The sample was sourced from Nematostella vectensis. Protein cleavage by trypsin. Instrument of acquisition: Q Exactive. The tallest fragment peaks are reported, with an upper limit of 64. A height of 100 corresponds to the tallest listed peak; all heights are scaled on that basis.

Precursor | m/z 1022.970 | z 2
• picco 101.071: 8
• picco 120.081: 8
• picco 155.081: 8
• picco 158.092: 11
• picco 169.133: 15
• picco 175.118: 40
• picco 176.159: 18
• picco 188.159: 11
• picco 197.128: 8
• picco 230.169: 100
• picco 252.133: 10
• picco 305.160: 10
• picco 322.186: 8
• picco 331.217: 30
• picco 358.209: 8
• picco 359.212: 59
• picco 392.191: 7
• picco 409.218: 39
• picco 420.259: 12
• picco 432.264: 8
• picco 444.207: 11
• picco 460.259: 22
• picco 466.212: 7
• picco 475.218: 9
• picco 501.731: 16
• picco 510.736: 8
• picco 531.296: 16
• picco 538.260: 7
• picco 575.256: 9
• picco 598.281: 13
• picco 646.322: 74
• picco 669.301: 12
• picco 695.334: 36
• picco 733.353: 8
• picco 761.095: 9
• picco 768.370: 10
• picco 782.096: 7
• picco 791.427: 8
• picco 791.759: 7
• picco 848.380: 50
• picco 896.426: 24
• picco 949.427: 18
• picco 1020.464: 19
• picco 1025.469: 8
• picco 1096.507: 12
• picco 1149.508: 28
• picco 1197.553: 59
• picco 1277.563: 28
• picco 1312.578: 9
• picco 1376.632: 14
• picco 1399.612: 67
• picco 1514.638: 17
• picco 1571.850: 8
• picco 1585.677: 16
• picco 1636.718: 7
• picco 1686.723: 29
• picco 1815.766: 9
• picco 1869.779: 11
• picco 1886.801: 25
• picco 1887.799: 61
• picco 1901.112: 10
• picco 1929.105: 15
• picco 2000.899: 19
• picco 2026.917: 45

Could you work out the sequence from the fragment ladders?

The 2+ precursor ion, m/z 1022.970, has neutral mass 2043.925 Da.

y series (read from the C-terminus; start 19.018, water plus a proton):
y1 175.118: +156.100 = R
y2 322.186: +147.068 = F
y3 409.218: +87.032 = S
y4 538.260: +129.042 = E
y5 669.301: +131.041 = M
y6 768.370: +99.069 = V
y7 896.426: +128.056 = Q
y8 1025.469: +129.043 = E
y9 1096.507: +71.038 = A
y10 1197.553: +101.046 = T
y11 1312.578: +115.025 = D
y12 1399.612: +87.034 = S
y13 1514.638: +115.026 = D
y14 1585.677: +71.039 = A
y15 1686.723: +101.046 = T
Mass difference, last y ion to MH+: 358.21 = E with the terminal +229.16

b ladder from the N-terminus, baseline proton = 1.007:
b1 359.212: +358.205 = E with the terminal +229.16
b2 460.259: +101.047 = T
b3 531.296: +71.037 = A
b4 646.322: +115.026 = D
b5 733.353: +87.031 = S
b6 848.380: +115.027 = D
b7 949.427: +101.047 = T
b8 1020.464: +71.037 = A
b9 1149.508: +129.044 = E
b10 1277.563: +128.055 = Q
b11 1376.632: +99.069 = V
b13 1636.718: +260.086 = possibly E + M
(MH+ - H2O) less the final b ion: 390.20 = residues not identified by this step

The peptide that matches is (+229.16)-ETADSDTAEQVMESFR, with a calculated mass of 2043.926 Da.

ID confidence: confident
Fragment matches:
101.071	imm. Q
120.081	imm. F
158.092	y1-NH3
175.118	y1
230.169	cleaved tag
305.160	y2-NH3
322.186	y2
331.217	a1
359.212	b1
392.191	y3-NH3
409.218	y3
432.264	a2
460.259	b2
531.296	b3
538.260	y4
646.322	b4
669.301	y5
733.353	b5
768.370	y6
848.380	b6
896.426	y7
949.427	b7
1020.464	b8
1025.469	y8
1096.507	y9
1149.508	b9
1197.553	y10
1277.563	b10
1312.578	y11
1376.632	b11
1399.612	y12
1514.638	y13
1585.677	y14
1636.718	b13
1686.723	y15